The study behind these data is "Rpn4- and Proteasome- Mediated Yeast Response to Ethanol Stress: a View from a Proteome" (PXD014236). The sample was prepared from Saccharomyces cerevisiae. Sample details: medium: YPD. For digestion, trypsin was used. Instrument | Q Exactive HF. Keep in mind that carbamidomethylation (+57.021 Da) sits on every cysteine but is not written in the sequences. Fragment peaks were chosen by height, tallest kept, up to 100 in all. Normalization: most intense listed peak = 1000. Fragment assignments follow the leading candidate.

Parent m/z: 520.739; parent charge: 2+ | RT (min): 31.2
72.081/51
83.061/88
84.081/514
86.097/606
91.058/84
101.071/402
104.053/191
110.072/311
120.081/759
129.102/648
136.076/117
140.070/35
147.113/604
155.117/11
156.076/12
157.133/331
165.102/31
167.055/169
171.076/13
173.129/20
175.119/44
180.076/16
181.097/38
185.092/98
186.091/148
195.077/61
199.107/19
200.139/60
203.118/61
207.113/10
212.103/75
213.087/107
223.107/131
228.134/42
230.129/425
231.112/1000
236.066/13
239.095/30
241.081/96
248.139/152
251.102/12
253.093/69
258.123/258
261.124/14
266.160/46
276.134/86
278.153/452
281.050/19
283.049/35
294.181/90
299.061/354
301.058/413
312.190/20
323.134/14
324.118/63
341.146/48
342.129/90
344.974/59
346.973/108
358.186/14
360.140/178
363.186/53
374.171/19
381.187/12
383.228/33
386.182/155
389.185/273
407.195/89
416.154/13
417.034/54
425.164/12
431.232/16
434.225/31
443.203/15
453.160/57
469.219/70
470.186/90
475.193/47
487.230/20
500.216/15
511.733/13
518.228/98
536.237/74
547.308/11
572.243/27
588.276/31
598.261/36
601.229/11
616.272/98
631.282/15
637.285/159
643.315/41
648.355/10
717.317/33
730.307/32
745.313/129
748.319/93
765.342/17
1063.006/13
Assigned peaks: 84.081 [imm. K-17] | 101.071 [a1] | 104.053 [imm. M] | 120.081 [imm. F] | 129.102 [y1-18] | 147.113 [y1] | 248.139 [a2] | 258.123 [b2-18] | 261.124 [y2-17] | 276.134 [b2] | 278.153 [y2] | 342.129 [TEE-18 internal] | 360.140 [TEE internal] | 374.171 [y6-18^2] | 386.182 [b3-18] | 389.185 [y3-18] | 407.195 [y3] | 487.230 [b4-18] | 511.733 [precursor-18^2] | 518.228 [y4-18] | 536.237 [y4] | 616.272 [b5-18] | 637.285 [y5] | 745.313 [b6-18] | 748.319 [y6-17] | 765.342 [y6]
Peptide: QFQTEEMK 99%
Formula: C44H69N11O16S | Calculated mass: 1039.4644 Da | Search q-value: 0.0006 | Protein match: Importin subunit beta-4 (KAP123, P40069) | Protein positions: 1077-1084 | Taxon: Saccharomyces cerevisiae | Neutral mass: 1039.463 Da